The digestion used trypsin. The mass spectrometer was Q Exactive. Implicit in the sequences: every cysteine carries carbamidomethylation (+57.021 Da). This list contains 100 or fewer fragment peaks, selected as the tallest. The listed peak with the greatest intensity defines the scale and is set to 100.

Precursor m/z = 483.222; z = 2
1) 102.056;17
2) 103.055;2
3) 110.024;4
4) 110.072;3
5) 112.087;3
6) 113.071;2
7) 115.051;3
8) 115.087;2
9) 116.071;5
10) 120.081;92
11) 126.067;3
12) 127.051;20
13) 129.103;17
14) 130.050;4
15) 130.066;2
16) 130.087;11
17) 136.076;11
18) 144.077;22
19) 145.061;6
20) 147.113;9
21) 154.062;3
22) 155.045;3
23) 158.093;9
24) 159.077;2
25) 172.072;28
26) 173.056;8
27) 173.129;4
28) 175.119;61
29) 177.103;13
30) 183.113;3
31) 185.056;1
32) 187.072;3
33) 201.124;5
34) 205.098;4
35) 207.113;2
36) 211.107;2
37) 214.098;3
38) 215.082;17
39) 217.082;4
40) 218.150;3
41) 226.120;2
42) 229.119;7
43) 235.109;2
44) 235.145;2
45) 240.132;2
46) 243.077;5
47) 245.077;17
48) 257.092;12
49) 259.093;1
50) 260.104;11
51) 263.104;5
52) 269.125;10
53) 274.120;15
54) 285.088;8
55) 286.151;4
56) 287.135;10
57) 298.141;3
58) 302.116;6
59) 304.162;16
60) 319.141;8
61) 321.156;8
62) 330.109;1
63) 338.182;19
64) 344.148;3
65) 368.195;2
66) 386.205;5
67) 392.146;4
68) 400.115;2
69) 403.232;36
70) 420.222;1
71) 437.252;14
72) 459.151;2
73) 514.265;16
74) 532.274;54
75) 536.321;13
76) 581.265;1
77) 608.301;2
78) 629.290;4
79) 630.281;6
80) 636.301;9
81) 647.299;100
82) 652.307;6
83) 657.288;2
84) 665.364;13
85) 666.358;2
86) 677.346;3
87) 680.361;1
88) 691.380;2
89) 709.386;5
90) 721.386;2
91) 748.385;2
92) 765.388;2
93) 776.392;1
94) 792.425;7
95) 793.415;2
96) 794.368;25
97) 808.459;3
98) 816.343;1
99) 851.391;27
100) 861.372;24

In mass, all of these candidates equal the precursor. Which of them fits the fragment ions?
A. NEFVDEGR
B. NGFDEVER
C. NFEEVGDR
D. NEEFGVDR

The peptide is NGFDEVER (B). Matches (b and y ions) = 2 for A, 9 for B, 2 for C and 2 for D.

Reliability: near certain
Interpreted peaks: imm(E) (102.056); imm(R-NH3) (112.087); imm(F) (120.081); a2+ (144.077); b2-H2O+ (154.062); b2-NH3+ (155.045); y1-NH3+ (158.093); b2+ (172.072); y1+ (175.119); int GF-CO (177.103); int EV-CO (201.124); int GF (205.098); int EV-H2O (211.107); int DE-CO (217.082); int EV (229.119); int FD-CO (235.109); int DE (245.077); int FD (263.104); y2-H2O+ (286.151); y2-NH3+ (287.135); b3-NH3+ (302.116); y2+ (304.162); b3+ (319.141); int DEV (344.148); y3-NH3+ (386.205); int FDE (392.146); y3+ (403.232); y4-H2O+ (514.265); y4+ (532.274); y5-H2O+ (629.290); y5+ (647.299); y6+ (794.368); y7+ (851.391)